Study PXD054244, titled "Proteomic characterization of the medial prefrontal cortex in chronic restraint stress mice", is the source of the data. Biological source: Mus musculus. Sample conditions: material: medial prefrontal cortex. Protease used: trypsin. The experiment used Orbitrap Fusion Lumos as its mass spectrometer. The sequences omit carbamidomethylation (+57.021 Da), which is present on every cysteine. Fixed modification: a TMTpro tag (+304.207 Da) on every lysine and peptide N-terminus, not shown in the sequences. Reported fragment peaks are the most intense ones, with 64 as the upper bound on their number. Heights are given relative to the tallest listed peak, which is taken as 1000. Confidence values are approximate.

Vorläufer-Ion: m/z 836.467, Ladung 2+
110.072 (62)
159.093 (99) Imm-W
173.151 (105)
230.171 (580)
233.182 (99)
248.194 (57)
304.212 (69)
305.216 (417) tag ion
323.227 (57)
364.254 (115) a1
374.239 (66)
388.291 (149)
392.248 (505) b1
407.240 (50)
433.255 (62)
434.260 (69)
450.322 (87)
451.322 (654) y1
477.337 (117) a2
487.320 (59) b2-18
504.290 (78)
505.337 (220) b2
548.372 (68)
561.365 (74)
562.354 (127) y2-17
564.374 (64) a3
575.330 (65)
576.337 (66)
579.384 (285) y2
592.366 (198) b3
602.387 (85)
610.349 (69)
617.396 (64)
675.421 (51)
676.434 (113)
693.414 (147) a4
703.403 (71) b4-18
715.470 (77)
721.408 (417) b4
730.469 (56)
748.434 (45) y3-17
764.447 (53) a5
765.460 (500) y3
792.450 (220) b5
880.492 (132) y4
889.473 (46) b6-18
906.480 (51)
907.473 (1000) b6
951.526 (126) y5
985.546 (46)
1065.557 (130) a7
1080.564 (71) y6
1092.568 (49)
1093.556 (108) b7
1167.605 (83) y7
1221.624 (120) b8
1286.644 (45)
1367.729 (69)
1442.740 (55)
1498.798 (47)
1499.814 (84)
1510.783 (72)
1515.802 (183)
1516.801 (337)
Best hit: SLSEADWQK
Posterior probability: 99%
Modified residues: only the fixed ones; Molecular formula: C62[13C]14H120N14[15N]4O23; Calculated mass: 1670.9125 Da; Intensity explained: 64%; From protein: Methionine-R-sulfoxide reductase B2, mitochondrial (Msrb2, Q78J03); Residues: 41-49; Taxon: Mus musculus